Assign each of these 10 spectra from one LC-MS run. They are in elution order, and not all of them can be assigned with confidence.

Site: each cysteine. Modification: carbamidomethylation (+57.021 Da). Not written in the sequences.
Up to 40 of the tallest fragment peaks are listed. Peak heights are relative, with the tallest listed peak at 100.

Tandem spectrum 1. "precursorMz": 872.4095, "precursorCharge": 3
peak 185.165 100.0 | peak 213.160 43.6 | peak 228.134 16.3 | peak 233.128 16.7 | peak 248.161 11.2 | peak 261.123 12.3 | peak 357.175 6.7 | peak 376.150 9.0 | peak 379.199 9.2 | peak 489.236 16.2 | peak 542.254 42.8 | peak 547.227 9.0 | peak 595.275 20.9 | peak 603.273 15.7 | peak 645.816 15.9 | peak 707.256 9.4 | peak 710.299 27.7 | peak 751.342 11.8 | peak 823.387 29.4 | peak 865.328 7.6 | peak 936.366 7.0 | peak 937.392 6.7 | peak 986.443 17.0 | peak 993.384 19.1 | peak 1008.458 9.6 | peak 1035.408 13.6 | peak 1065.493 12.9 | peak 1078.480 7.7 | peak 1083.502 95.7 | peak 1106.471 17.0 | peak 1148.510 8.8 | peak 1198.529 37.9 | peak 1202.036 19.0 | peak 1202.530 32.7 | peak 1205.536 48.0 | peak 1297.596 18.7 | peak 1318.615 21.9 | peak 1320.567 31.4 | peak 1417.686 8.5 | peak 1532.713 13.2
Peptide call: LVAD(-18.01)GSPHCGTAGIVDPYLDSEMTK - uncertain; else LVADGS(-18.01)PHCGTAGIVDPYLDSEMTK - outside chance; else LVADGSPHCGT(-18.01)AGIVDPYLDSEMTK - outside chance
Same sequence; the site is what is uncertain.
Peak annotations, taking the likeliest candidate: a2 (185.165), b2 (213.160), internal PY-CO (233.128), y2 (248.161), internal PY (261.123), internal DPY (376.150), y3 (379.199), internal DPYL (489.236), y9++ (542.254), y5 (595.275), b13++ (603.273), y6 (710.299), y7 (823.387), y8 (986.443), y9-H2O (1065.493), y9 (1083.502), b12 (1148.510), y10 (1198.529), y23++ (1202.036), y23++ M+1 (1202.530), b13 (1205.536), y11 (1297.596), b14 (1318.615), b15 (1417.686), b16 (1532.713)

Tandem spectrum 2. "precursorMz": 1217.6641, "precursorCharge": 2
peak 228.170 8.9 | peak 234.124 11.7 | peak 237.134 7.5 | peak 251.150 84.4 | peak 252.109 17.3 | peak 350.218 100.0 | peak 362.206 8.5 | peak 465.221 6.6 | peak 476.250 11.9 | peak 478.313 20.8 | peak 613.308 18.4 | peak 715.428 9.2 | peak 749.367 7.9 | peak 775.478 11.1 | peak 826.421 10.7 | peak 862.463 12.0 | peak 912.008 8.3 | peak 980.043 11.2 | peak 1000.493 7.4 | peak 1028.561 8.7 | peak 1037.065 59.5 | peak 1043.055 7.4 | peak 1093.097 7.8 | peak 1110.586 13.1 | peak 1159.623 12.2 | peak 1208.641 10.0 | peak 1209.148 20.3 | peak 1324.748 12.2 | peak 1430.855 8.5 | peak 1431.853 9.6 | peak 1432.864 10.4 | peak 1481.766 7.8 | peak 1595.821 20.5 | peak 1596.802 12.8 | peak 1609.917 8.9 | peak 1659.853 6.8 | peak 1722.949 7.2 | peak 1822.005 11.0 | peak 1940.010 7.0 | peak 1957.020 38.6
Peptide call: LHVKPSISTFTLGQVNVHNPFV - probable
Peak annotations: internal VK (228.170), internal HV (237.134), b2 (251.150), internal HN (252.109), b3 (350.218), y3 (362.206), internal NVHN (465.221), y4 (476.250), b4 (478.313), y5 (613.308), b7 (775.478), y7 (826.421), b18++ (980.043), b19-NH3++ (1028.561), b19++ (1037.065), y19++ (1043.055), precursor-NH3++ (1209.148), b12 (1324.748), y15 (1659.853), b16 (1722.949), b17 (1822.005), y18-NH3 (1940.010), y18 (1957.020)

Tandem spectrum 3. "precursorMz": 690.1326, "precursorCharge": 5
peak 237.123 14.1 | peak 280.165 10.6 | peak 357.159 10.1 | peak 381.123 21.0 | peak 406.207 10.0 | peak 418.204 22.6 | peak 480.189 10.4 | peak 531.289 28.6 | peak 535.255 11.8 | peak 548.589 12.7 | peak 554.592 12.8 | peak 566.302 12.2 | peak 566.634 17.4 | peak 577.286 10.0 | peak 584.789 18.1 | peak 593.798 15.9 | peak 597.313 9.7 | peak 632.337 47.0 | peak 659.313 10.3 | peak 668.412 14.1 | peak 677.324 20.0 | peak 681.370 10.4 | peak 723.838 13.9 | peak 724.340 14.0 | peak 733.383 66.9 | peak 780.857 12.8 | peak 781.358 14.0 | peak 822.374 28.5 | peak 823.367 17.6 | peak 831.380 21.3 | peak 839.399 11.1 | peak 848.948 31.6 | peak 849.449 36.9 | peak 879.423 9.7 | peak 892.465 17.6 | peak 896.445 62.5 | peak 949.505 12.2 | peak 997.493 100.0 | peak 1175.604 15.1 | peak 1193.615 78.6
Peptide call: (+43.01)-TKHENSVFTVMENTLVGYCPVTYTTLNER - uncertain
Peak annotations: internal CPV (357.159), internal GYC (381.123), y3 (418.204), internal VGYC (480.189), y4 (531.289), b9-H2O++ (535.255), b14+++ (554.592), b10-H2O++ (584.789), b10++ (593.798), y10++ (597.313), y5 (632.337), b11++ (659.313), y11++ (677.324), b12++ (723.838), b12++ M+1 (724.340), y6 (733.383), b13++ (780.857), b13++ M+1 (781.358), b7-NH3 (822.374), b14++ (831.380), b7 (839.399), y7-NH3 (879.423), y7 (896.445), y8 (997.493), y10-H2O (1175.604), y10 (1193.615)

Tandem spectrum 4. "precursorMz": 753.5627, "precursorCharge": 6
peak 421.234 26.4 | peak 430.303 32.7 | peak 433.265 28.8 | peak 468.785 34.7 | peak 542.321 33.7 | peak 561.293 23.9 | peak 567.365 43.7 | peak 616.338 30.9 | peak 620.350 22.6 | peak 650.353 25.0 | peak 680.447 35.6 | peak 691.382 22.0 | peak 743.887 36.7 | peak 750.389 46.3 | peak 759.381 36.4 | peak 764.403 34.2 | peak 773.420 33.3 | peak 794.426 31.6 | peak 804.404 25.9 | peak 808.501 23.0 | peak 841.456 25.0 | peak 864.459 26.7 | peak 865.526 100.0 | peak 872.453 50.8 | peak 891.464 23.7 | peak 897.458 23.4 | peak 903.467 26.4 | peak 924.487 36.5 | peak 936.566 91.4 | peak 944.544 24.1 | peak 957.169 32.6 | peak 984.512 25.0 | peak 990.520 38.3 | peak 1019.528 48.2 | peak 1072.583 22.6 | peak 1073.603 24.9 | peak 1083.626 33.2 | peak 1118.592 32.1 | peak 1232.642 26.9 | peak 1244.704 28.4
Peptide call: QAGSIRYIFVNWKM(+15.99)VEVLAEEAHVVTPMSEFAGQIHAIVK as its M+2 isotope - probable
Peak annotations: y4 (430.303), y8++ (433.265), y9++ (468.785), y10++ (542.321), y5 (567.365), b11-H2O++ (616.338), y12++ (650.353), y6 (680.447), precursor-NH3^6 (750.389), b7-NH3 (759.381), y14++ (764.403), b13-H2O++ (773.420), y7 (808.501), y16++ (864.459), y8 (865.526), b8-NH3 (872.453), y9 (936.566), y27+++ (984.512), b17++ (1019.528), y10 (1083.626), b10-NH3 (1118.592), b11-NH3 (1232.642)

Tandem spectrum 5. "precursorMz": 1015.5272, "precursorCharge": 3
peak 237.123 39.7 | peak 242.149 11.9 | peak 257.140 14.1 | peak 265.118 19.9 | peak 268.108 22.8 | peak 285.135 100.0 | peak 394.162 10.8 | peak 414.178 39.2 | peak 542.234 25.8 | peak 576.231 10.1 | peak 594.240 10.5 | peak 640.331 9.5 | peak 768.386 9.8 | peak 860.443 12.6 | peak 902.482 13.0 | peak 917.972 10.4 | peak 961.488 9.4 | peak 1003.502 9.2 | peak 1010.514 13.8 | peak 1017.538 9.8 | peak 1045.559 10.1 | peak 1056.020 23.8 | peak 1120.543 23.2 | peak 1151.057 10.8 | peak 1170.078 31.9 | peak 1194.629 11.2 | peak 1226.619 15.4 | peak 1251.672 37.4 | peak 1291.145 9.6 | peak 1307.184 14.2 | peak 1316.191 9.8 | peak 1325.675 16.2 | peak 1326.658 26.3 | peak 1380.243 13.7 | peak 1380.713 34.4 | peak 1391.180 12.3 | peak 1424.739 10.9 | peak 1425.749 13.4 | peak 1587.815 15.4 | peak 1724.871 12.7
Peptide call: FHEQPVIAIFHHYVMALLEQYQTTK as its M+1 isotope - favoured; else FHEQ(+0.98)PVIAIFHHYVMALLEQYQTTK - outside chance
The 1 Da shift has two readings: isotope or deamidation.
Peak annotations, taking the likeliest candidate: a2 (257.140), b2 (285.135), b3 (414.178), b4 (542.234), y5 (640.331), y6 (768.386), y8 (1010.514), b17++ (1017.538), y10 (1194.629), y21++ (1251.672), y22-NH3++ (1307.184), y11 (1325.675), y12 (1424.739), y12 M+1 (1425.749), y13 (1587.815), y14 (1724.871)

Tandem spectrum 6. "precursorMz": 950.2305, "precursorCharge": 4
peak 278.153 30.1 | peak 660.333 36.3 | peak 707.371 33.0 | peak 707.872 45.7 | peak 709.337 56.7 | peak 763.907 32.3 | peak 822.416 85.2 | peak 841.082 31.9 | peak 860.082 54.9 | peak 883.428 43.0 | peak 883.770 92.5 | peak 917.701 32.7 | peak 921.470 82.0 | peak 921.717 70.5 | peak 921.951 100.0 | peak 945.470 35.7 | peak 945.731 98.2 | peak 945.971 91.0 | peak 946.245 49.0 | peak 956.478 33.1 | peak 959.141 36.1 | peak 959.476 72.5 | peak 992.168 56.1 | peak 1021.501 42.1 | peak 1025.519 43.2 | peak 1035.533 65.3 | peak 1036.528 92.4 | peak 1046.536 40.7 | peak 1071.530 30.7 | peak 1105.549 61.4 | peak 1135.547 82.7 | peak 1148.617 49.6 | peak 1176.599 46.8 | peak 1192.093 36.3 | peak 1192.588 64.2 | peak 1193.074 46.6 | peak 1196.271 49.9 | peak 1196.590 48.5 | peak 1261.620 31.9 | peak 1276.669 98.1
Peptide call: LPFTSNPNKFEGLAAHDAMVELHGALNVIACSLMK as its M+2 isotope - favoured; else LPFTSNPN(+0.98)KFEGLAAHDAMVELHGALNVIACSLMK as its M+1 isotope - outside chance
The 1 Da shift has two readings: isotope or deamidation.
Peak annotations, taking the likeliest candidate: y2 (278.153), b6 (660.333), y13++ (707.371), y13++ M+1 (707.872), y6 (709.337), y14++ (763.907), y7 (822.416), y24+++ (841.082), b25+++ (883.428), b25+++ M+1 (883.770), precursor-NH3++++ (945.470), b27+++ (959.141), b27+++ M+1 (959.476), b28+++ (992.168), b19++ (1021.501), y9 (1035.533), y19++ (1036.528), b21++ (1135.547), y10 (1148.617), b22++ (1192.093), b22++ M+1 (1192.588), y12 (1276.669)

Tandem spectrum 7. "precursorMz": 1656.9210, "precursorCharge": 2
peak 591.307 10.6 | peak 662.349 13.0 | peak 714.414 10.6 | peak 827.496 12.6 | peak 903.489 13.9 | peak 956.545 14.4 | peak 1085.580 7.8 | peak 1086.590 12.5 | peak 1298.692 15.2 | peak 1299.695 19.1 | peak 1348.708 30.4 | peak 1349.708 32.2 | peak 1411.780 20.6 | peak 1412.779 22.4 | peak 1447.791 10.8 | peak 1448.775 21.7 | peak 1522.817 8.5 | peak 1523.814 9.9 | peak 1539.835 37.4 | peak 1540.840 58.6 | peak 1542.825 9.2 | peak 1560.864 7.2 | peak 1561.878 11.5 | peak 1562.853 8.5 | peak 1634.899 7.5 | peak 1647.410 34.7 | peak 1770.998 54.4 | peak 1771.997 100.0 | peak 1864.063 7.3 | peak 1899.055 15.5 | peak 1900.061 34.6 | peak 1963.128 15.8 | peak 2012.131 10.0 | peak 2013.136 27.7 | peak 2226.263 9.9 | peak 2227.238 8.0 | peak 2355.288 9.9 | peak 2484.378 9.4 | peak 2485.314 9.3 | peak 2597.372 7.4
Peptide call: KGTVTNILEENVLQ(+0.98)PLLVSTSAVQLASETVR as its M+2 isotope - uncertain; else KGTVTNILEEN(+0.98)VLQPLLVSTSAVQLASETVR as its M+2 isotope - outside chance; else KGTVTNILEENVLQPLLVSTSAVQLASETVR as its M+3 isotope - outside chance
The 1 Da shift has two readings: isotope or deamidation.
Peak annotations, taking the likeliest candidate: y5 (591.307), y6 (662.349), b7 (714.414), b8 (827.496), y8 (903.489), b9 (956.545), b10 (1085.580), b10 M+1 (1086.590), b12 (1298.692), b12 M+1 (1299.695), y13 (1348.708), y13 M+1 (1349.708), b13 (1411.780), y26++ (1412.779), y14 (1447.791), b14-H2O (1522.817), b14-NH3 (1523.814), b14 (1540.840), y15-H2O (1542.825), y15 (1560.864), y15 M+1 (1561.878), precursor-NH3++ (1647.410), y17 (1770.998), y17 M+1 (1771.997), b17 (1864.063), y18 (1900.061), b18 (1963.128), y19 (2013.136), y21 (2226.263), y22 (2355.288), y24 (2597.372)

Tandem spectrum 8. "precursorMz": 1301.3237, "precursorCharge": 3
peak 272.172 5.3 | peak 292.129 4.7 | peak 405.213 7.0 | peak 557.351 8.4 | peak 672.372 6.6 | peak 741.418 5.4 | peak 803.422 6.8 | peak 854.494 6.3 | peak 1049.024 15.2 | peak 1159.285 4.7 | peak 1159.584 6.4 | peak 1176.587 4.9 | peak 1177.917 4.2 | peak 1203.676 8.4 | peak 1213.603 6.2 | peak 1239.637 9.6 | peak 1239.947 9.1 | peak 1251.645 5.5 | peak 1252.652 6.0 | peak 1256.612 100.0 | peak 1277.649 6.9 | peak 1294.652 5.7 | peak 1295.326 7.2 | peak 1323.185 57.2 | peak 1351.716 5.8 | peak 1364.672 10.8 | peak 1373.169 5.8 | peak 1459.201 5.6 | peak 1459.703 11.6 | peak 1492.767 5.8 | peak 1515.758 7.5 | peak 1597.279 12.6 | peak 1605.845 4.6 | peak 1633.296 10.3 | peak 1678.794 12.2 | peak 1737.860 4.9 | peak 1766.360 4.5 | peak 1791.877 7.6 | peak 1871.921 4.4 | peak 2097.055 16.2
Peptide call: ALGQGPLAYLTAASHGLTEEAEDIKSTFELDDATLPR as its M+1 isotope - probable
Peak annotations: y2 (272.172), y5 (557.351), y6 (672.372), y14++ (803.422), y10-NH3 (1159.584), y10 (1176.587), y11 (1277.649), precursor-NH3+++ (1295.326), y12 (1364.672), y25++ (1373.169), y27++ (1459.201), y27++ M+1 (1459.703), y13 (1492.767), y28++ (1515.758), y29++ (1597.279), y14 (1605.845), y32++ (1737.860), y33++ (1766.360)

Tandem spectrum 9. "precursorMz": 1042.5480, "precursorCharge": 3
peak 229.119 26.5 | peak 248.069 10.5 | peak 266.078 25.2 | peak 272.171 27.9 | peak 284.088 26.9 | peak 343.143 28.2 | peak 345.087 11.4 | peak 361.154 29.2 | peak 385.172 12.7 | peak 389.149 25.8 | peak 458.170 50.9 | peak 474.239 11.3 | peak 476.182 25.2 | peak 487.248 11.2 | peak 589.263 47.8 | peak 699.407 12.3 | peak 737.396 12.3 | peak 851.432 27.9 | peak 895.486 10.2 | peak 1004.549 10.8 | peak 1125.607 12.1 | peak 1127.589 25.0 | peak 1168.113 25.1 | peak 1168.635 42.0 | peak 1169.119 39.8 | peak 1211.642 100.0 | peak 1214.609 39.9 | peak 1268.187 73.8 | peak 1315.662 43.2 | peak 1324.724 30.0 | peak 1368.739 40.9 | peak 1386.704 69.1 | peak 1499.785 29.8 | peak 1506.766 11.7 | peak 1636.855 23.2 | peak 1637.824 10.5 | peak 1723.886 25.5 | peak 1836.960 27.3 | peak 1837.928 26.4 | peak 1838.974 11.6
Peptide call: IDCSLLSSQIAVLSHIATSYLNTGFVTGR as its M+2 isotope - secure
Peak annotations: b2 (229.119), internal CS (248.069), a3 (361.154), b3 (389.149), b4-H2O (458.170), internal CSLL (474.239), b4 (476.182), b5 (589.263), y7 (737.396), y8 (851.432), y10 (1127.589), y22++ (1168.113), y23++ (1211.642), y11 (1214.609), y24++ (1268.187), y12 (1315.662), y25++ (1324.724), y13 (1386.704), y14 (1499.785), y15 (1636.855), y16 (1723.886), y17 (1836.960)

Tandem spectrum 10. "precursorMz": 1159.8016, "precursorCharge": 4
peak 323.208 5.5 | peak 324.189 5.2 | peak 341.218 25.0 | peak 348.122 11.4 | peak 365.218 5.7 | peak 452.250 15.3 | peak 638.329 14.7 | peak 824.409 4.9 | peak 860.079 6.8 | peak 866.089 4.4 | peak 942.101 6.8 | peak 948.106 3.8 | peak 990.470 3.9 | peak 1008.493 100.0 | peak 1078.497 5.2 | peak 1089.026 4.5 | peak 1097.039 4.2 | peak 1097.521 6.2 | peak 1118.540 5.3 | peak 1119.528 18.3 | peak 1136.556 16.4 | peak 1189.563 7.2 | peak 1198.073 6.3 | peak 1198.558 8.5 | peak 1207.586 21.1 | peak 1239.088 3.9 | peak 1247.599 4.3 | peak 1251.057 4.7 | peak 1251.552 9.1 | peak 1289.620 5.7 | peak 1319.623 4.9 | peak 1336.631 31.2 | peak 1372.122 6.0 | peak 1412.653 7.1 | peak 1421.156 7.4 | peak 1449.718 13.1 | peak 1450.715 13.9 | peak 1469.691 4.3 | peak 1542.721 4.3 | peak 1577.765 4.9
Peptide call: unassigned

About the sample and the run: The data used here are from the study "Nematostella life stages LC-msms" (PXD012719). The analysed material came from Nematostella vectensis. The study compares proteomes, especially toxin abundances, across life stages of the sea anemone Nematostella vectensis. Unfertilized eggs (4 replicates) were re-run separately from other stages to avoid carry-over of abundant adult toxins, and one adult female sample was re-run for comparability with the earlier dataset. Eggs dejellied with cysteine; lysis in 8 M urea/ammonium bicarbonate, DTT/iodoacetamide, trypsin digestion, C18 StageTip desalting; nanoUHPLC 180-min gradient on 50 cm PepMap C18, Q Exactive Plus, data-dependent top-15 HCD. Digestion enzyme: trypsin. Fragmentation: HCD.